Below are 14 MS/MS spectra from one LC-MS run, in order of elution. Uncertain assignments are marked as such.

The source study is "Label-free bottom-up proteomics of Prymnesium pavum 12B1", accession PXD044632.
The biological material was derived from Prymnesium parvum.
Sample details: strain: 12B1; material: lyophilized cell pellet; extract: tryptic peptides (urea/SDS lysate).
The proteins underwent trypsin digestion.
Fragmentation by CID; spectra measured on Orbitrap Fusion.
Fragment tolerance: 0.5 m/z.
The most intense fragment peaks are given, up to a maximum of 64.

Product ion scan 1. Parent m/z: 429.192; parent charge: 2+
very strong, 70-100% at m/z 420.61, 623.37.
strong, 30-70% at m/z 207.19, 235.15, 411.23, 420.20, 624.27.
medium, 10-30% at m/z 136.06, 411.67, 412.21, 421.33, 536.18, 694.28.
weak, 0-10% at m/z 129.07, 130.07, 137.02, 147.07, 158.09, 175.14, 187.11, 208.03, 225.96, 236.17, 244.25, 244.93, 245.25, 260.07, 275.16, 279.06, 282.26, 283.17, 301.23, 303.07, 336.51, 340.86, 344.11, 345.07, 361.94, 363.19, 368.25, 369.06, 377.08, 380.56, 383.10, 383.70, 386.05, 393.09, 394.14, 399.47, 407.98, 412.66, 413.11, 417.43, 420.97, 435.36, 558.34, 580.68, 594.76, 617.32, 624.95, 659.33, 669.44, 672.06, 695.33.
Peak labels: y1 +K (147.07); y2 +Q (275.16); y4 +TC[Carbamidomethyl] (536.18); y5 +S (623.37); y6 +A (694.28); b2 +YA (235.15); y1-H2O (129.07); a2 (207.19); p-H2O^2+ (420.61); y6 13C (695.33)
Proposed sequence: YASTC[Carbamidomethyl]QK - 0.90
Formula: C35H56N10O13S; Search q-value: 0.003; Order not fixed by the main ion series: T4-C5

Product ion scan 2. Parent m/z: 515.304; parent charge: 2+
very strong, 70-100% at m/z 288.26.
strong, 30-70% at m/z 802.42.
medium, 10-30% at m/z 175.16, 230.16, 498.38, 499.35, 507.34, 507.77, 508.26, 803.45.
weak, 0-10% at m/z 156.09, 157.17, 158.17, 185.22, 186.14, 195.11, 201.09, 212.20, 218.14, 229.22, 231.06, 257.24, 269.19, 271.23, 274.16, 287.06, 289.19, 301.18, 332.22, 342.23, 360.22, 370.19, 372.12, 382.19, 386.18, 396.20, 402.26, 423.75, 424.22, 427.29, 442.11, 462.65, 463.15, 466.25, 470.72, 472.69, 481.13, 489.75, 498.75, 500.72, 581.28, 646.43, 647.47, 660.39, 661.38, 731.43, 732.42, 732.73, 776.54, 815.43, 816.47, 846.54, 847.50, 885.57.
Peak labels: none made
Proposed sequence: no confident match

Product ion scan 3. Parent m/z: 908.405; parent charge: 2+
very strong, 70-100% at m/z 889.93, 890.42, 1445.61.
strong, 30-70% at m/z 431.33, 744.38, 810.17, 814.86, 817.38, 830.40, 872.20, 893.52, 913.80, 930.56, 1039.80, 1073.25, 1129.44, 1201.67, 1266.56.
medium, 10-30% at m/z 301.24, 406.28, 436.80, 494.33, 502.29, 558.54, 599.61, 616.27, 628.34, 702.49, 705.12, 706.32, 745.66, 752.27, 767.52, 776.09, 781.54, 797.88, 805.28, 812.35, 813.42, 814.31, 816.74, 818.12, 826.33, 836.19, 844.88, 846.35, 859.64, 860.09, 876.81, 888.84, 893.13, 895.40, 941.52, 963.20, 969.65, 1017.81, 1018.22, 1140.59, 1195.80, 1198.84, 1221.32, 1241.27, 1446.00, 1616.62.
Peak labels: y3 +PGK (301.24); y5 +QE (558.54); y7 +SG (702.49); y8 +D (817.38); y10 +NS (1018.22); y14 (1445.61); b12 (1201.67); b8-NH3 (781.54); b9-NH3 (895.40)
Proposed sequence: ANGQPQTTNSDSGQEPGK - 0.50

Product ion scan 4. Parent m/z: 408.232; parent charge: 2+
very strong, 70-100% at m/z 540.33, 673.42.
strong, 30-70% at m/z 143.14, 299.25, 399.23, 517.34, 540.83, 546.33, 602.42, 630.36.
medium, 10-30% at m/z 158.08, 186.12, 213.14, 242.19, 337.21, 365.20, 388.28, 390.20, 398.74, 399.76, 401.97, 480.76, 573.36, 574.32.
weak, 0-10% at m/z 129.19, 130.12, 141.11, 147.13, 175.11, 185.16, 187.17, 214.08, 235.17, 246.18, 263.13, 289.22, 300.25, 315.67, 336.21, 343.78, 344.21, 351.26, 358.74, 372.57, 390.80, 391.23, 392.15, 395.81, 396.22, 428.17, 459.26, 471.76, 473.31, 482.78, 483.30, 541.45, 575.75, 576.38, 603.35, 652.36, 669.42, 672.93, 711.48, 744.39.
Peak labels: y1 +K (147.13); y2 +V (246.18); y4 +NI (473.31); y5 +E (602.42); y6 +A (673.42); y6^2+ (337.21); y7 +A (744.39); b2 +AA (143.14); b7 (669.42); y1-H2O (129.19); b7-NH3 (652.36); a3 (186.12); p-H2O^2+ (399.23); y5 13C (603.35)
Proposed sequence: AAAENIVK - 0.80

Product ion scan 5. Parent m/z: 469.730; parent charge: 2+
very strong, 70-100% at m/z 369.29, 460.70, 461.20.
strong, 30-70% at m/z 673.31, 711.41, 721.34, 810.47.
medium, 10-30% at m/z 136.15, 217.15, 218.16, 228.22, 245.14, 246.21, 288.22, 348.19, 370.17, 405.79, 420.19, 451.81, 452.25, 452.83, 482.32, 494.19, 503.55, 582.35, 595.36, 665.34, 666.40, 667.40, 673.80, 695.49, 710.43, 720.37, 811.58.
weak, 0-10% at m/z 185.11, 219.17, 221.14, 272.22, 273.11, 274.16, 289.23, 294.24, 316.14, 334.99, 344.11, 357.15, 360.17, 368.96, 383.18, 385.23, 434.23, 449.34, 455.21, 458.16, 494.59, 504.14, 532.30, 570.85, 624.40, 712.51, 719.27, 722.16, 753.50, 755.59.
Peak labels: y2 +FK (294.24); y5 +EAT (595.36); y6 +A (666.40); y7 +S (753.50); y8 +G (810.47); y8^2+ (405.79); b4 (273.11); b5 +A (344.11); y4-NH3 (449.34); b6-H2O (455.21); a4 (245.14); p-H2O^2+ (461.20); y8 13C (811.58)
Proposed sequence: GAGSAEATFK - 0.75

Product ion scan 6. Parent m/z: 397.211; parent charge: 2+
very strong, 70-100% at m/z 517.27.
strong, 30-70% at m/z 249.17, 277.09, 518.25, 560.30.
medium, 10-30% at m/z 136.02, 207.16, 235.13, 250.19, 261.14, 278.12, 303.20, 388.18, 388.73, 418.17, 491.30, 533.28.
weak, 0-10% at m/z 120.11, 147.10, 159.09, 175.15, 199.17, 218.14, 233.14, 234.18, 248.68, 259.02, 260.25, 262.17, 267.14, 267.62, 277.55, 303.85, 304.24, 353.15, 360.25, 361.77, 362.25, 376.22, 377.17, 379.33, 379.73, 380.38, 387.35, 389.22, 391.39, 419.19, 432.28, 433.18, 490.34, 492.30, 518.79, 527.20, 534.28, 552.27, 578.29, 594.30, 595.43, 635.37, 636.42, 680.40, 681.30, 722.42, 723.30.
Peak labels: y1 +R (175.15); y4 +GGE (418.17); y5 +V (517.27); y6 +Y (680.40); b2 +LY (277.09); b3 +V (376.22); b4 +G (433.18); a2 (249.17); p-H2O^2+ (388.18); Y immonium (136.02); b3 13C (377.17); y4 13C (419.19); y5 13C (518.25)
Proposed sequence: LYVGGER - 0.85
Formula: C35H56N10O11; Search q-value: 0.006; Order not fixed by the main ion series: G5-E6

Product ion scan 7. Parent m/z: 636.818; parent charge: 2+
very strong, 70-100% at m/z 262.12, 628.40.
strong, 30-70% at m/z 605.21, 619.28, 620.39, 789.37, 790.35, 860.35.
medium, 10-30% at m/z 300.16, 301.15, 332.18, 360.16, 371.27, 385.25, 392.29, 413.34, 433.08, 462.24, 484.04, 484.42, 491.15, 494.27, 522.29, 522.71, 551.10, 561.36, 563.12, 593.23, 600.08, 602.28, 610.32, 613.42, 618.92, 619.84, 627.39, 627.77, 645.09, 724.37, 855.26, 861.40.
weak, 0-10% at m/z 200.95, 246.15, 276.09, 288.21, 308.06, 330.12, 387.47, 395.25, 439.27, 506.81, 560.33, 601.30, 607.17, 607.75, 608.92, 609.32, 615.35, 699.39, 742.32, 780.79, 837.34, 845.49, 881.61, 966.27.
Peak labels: y2 +TR (276.09); y6 (789.37); y7 +A (860.35); b3 +VEA (300.16); b4 +I (413.34); b5 +A (484.42); b8 +PQQ (837.34); a4 (385.25); b4-H2O or y6^2+ (395.25); p-H2O^2+ (627.77); y6 13C (790.35); y7 13C (861.40)
Proposed sequence: VEAIAPQQC[Carbamidomethyl]TR - 0.80

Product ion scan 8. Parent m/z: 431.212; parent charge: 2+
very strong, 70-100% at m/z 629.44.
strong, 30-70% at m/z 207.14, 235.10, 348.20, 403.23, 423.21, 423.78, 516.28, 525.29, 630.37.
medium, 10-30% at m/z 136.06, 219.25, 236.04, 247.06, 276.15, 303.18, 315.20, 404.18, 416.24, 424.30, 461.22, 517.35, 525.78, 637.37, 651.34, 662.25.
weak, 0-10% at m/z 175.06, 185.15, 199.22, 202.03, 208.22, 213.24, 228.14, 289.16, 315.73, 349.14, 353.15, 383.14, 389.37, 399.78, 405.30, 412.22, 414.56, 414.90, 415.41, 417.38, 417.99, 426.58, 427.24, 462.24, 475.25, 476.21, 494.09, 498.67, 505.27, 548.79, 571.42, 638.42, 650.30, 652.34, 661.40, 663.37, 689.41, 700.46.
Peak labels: none made
Proposed sequence: no confident match

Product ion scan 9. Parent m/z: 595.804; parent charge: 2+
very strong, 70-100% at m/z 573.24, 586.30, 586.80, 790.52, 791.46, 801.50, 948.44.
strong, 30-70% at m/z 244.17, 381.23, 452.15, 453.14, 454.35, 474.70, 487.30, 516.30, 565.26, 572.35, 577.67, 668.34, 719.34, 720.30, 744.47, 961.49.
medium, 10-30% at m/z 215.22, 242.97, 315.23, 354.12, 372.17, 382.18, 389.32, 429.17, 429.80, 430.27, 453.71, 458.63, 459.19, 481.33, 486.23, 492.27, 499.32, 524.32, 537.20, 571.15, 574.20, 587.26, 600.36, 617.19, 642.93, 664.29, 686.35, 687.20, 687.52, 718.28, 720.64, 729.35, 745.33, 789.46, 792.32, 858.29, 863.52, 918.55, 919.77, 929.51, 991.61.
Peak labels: y2 +PK (244.17); y3 +A (315.23); y4 +D (430.27); y5 +G (487.30); y6 +I (600.36); y8 +GS (744.47); y9 +G (801.50); y10 +F (948.44); y10^2+ (474.70); b3-H2O (372.17); b4-H2O (429.17); b5-H2O (486.23); b7-H2O (686.35); b10-H2O (929.51); a2 (215.22); p-H2O^2+ (586.80); y8 13C (745.33)
Proposed sequence: ELFGGSIGDAPK - 0.99
Formula: C53H83N13O18; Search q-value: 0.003; Order not fixed by the main ion series: E1-L2, G5-S6, P11-K12

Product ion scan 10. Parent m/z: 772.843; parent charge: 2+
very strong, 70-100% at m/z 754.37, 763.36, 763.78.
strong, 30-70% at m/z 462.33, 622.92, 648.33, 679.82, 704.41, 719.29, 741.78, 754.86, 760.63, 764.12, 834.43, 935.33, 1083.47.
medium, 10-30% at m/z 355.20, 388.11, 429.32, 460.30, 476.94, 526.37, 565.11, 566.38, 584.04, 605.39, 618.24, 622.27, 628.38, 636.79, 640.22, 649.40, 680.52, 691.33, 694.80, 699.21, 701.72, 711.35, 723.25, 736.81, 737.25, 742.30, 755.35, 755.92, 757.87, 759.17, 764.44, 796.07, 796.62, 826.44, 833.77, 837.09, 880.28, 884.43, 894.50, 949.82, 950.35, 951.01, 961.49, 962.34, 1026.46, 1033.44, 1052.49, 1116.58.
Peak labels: y3 +TWR (462.33); y4 +W (648.33); y5 +A (719.29); y6 +D (834.43); y8 +AQ (1033.44); y10^2+ +PN (622.92); y11^2+ +N (679.82); b7 (711.35); b8 +D (826.44); b10 +AW (1083.47); p-H2O^2+ (763.78)
Proposed sequence: ADNPNAQDAWTWR - 0.99
Formula: C67H93N21O22; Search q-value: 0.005; Order not fixed by the main ion series: A1-D2, P4-N5, A6-Q7, T11-R13

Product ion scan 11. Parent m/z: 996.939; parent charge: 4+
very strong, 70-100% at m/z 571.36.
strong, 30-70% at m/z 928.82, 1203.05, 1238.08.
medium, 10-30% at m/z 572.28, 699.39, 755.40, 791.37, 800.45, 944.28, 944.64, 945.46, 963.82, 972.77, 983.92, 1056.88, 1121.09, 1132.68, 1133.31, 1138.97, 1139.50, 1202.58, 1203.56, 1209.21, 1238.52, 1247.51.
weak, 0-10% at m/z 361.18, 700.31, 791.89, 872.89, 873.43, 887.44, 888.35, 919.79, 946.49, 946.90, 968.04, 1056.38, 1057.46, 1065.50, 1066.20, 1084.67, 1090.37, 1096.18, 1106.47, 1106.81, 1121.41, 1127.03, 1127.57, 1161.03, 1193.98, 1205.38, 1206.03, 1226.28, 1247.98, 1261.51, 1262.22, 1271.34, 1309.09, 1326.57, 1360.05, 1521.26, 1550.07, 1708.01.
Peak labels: none made
Proposed sequence: not identified

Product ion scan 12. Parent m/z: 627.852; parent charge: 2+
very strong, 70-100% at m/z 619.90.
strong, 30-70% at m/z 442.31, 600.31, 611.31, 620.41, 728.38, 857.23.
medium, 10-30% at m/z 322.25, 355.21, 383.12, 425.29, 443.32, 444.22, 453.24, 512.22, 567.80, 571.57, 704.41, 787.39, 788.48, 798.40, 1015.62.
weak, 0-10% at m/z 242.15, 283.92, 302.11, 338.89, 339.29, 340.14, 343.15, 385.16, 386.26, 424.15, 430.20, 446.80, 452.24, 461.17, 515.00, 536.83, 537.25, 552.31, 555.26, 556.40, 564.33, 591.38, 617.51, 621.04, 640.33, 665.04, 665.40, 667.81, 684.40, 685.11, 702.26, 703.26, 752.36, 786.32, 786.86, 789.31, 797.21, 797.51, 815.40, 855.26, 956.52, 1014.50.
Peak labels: none made
Proposed sequence: no reliable match

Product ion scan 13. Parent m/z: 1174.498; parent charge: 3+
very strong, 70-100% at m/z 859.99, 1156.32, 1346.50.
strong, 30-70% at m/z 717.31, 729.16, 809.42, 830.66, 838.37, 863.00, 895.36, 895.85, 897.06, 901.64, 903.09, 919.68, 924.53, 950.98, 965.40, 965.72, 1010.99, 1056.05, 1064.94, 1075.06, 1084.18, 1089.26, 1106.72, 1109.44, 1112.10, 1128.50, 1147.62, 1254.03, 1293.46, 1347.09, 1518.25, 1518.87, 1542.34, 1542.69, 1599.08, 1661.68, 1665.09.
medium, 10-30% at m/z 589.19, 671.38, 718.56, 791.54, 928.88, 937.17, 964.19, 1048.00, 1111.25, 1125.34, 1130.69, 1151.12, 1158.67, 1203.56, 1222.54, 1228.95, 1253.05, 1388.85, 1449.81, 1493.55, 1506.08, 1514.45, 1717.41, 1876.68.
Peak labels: none made
Proposed sequence: unidentified

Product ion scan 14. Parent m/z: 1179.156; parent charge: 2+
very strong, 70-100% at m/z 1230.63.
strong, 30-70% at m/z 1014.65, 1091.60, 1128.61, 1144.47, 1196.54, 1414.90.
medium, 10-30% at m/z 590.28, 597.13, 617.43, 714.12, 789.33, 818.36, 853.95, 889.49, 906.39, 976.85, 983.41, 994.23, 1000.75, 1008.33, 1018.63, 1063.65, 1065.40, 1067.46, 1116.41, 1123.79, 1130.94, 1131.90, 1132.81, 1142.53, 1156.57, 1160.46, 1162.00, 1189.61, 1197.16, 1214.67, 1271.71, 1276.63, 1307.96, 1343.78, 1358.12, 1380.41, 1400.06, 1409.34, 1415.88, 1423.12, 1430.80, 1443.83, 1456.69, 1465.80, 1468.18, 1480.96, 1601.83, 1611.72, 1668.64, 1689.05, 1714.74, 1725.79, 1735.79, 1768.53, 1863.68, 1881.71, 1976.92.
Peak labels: none made
Proposed sequence: none found